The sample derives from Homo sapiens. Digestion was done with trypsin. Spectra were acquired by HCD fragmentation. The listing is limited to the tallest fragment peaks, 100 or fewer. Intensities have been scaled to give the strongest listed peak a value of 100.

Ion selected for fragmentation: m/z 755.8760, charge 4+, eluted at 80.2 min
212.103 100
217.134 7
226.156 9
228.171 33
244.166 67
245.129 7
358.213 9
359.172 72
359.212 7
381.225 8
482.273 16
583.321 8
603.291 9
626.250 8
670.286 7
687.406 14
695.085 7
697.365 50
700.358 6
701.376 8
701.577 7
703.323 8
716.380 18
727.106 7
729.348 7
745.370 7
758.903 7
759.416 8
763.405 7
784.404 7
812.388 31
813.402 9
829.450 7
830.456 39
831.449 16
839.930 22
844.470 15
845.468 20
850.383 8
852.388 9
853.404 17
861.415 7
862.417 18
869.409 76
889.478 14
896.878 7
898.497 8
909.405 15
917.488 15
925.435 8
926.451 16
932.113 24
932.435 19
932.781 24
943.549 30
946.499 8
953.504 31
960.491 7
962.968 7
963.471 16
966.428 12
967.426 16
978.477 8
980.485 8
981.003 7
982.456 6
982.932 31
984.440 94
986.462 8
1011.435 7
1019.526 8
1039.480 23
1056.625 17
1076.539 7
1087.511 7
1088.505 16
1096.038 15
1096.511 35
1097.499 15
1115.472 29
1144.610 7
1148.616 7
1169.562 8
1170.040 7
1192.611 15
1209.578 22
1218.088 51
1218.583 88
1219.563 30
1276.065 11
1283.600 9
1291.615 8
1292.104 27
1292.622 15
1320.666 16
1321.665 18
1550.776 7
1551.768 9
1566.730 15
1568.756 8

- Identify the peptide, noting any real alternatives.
  VKPNFPFLLFMRASEQMDGDNTTHPK (0.99)

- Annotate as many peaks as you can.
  {"212.103": "int(PN)", "217.134": "int(FP-CO)", "226.156": "y2-H2O", "228.171": "b2", "244.166": "y2", "245.129": "int(FP)", "358.213": "int(PFL)", "359.172": "int(PNF)", "381.225": "y3", "482.273": "y4", "583.321": "y5", "603.291": "int(PNFPF)", "697.365": "y6", "716.380": "int(PNFPFL)", "812.388": "y7", "813.402": "b21^3", "830.456": "b7", "852.388": "y8-NH3", "861.415": "y22^3", "869.409": "y8", "889.478": "b15^2", "909.405": "y16^2", "926.451": "b24^3", "943.549": "b8", "953.504": "b16^2", "966.428": "y9-H2O", "967.426": "y9-NH3", "982.932": "y17^2", "984.440": "y9", "1039.480": "y18^2", "1056.625": "b9", "1076.539": "b18^2", "1087.511": "y19-NH3^2", "1096.038": "y19^2", "1115.472": "y10", "1169.562": "y20^2", "1209.578": "y21-NH3^2", "1218.088": "y21^2", "1218.583": "y21^2 M+1", "1219.563": "b21^2", "1291.615": "y22^2"}

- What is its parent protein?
  G patch domain-containing protein 8 (GPATCH8, Q9UKJ3), residues 404 to 429.

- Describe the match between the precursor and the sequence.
  Against the calculated m/z of 755.8744, the error is +2.1 ppm.

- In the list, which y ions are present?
  y2, y3, y4, y5, y6, y7, y8, y9, y10, y16, y17, y18, y19, y20, y21 and y22.